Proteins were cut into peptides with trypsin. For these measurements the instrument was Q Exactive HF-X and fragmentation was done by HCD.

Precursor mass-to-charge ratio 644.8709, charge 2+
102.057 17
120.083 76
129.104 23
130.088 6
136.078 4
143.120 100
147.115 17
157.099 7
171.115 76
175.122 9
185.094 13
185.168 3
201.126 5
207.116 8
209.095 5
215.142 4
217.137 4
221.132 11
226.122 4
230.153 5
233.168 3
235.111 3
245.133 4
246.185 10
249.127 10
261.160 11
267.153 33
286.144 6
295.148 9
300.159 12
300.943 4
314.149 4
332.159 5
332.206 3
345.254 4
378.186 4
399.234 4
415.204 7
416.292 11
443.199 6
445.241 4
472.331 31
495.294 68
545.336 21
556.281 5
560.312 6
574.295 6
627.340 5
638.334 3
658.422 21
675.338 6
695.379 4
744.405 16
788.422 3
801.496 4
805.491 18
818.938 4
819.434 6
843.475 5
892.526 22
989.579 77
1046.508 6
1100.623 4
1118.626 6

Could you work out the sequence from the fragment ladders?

The uncharged mass of the precursor at m/z 644.8709 (2+) is 1287.727 Da.

Stepping through the y ions from the C-terminus, beginning from water plus a proton (19.018):
y1 147.115: +128.097 = K
y2 246.185: +99.070 = V
y3 345.254: +99.069 = V
y4 416.292: +71.038 = A
y5 545.336: +129.044 = E
y6 658.422: +113.086 = L/I
y7 805.491: +147.069 = F
y8 892.526: +87.035 = S
y9 989.579: +97.053 = P
y10 1118.626: +129.047 = E
From the last y ion to the intact peptide (MH+): 170.11 = tentatively A + V, or G + L/I, order unknown

Starting from a proton (1.007), the b series reads from the N-terminus:
b2 171.115: +170.108 = tentatively A + V, or G + L/I, order unknown
b3 300.159: +129.044 = E
b? 744.405: +444.246 = a stretch of undetermined residues

Sequence with mass gaps: (170.108 Da)EPSFLEAVVK. Read L as L or I.

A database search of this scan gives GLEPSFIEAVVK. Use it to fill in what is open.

Gap 170.108 -> GL (170.106)
Whole peptide: calculated 1287.707 Da, measured 1287.727.

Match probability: 99%
Interpreted peaks: 147.115 = y1, 246.185 = y2, 345.254 = y3, 416.292 = y4, 545.336 = y5, 658.422 = y6, 805.491 = y7, 892.526 = y8, 989.579 = y9, 495.294 = y9^2, 1118.626 = y10, 171.115 = b2, 300.159 = b3, 744.405 = b7, 129.104 = y1-18, 130.088 = y1-17, 1100.623 = y10-18, 143.120 = a2, 157.099 = int PS-28, 185.094 = int PS, 207.116 = int SF-28, 235.111 = int SF, 574.295 = int PSFIE, 102.057 = imm E, 120.083 = imm F
Probably mixed in: FFTFLTKEEIDDLANK (3+, m/z 644.34): 261.160 = y2, 295.148 = b2, 560.312 = y5, 675.338 = y6, 788.422 = y7, 1046.508 = y9